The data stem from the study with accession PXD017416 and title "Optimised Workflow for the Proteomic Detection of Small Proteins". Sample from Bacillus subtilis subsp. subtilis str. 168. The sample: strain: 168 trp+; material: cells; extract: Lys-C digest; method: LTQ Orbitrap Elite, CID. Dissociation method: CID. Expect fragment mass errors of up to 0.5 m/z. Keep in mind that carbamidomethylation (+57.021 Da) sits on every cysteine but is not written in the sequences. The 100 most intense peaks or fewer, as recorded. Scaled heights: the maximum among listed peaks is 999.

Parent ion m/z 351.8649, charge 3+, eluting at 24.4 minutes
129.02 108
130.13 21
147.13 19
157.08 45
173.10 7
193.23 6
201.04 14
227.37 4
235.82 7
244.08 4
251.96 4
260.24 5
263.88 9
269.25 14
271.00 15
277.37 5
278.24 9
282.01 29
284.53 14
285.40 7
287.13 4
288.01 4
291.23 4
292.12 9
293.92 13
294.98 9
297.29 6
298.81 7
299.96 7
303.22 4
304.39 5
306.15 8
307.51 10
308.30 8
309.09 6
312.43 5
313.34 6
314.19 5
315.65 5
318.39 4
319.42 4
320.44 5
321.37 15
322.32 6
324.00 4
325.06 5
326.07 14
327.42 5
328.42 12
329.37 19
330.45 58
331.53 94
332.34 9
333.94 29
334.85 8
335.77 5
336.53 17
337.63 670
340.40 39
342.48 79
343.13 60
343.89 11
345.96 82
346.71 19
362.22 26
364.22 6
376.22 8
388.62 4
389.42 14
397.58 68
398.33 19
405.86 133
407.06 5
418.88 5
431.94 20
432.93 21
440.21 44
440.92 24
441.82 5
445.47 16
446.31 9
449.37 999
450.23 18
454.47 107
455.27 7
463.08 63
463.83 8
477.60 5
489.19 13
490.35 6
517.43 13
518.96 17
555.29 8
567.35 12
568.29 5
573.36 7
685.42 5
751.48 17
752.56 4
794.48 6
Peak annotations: 331.53 y3, 337.63 y6 2+, 405.86 y7 2+, 449.37 y8 2+, 157.08 b1, 362.22 b6 2+, 454.47 b8 2+, 440.21 y8-H2O 2+, 129.02 a1 or y1-H2O, 345.96 prec-H2O 3+
Match: (carb)-ISHRADALK
Confidence: 85%
Modifications: carbamylation on the N-terminus
Elemental formula: C44H76N16O14
Intensity explained: 66%
Cleavages seen: 5 of 8
Organism: Bacillus subtilis
Precursor neutral mass: 1052.573 Da
Order not shown by the fragments: R4-D6, A7-L8